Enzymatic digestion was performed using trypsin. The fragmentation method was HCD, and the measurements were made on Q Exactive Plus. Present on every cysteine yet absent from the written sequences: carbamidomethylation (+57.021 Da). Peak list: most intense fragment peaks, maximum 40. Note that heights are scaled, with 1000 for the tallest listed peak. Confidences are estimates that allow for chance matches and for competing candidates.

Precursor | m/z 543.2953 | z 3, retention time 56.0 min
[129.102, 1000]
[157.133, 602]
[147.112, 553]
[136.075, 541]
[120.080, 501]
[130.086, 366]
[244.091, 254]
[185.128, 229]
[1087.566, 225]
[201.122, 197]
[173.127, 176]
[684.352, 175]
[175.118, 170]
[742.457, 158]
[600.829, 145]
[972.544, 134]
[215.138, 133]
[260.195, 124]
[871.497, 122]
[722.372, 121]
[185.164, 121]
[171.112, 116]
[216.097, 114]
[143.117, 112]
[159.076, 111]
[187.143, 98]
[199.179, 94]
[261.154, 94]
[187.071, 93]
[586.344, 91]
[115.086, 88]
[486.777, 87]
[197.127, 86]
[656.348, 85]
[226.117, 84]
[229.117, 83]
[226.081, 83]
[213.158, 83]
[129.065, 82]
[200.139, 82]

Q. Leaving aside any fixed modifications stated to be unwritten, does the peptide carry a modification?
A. No.

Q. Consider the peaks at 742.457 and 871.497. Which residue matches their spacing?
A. A difference of 129.040 is observed; it matches glutamate (E), residue mass 129.043.

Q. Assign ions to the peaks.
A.
| m/z | ion |
|---|---|
| 129.102 | y1-H2O |
| 157.133 | a2 |
| 147.112 | y1 |
| 130.086 | y1-NH3 |
| 185.128 | b2 |
| 1087.566 | y10 |
| 742.457 | y7 |
| 600.829 | y11²⁺ |
| 972.544 | y9 |
| 260.195 | y2 |
| 871.497 | y8 |
| 722.372 | y13²⁺ |
| 486.777 | y9²⁺ |
| 656.348 | y12-H2O²⁺ |

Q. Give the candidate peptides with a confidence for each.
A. ALNEIDTEASRPALK (very strong, 99%)

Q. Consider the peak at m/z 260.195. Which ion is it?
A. What appears at m/z 260.195 is y2, namely the last 2 residues (LK), charge 1+.

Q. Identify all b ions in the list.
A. b2.

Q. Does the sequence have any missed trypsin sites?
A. Missed cleavages: none.

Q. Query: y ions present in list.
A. y1, y2, y7, y8, y9, y10, y11 and y13.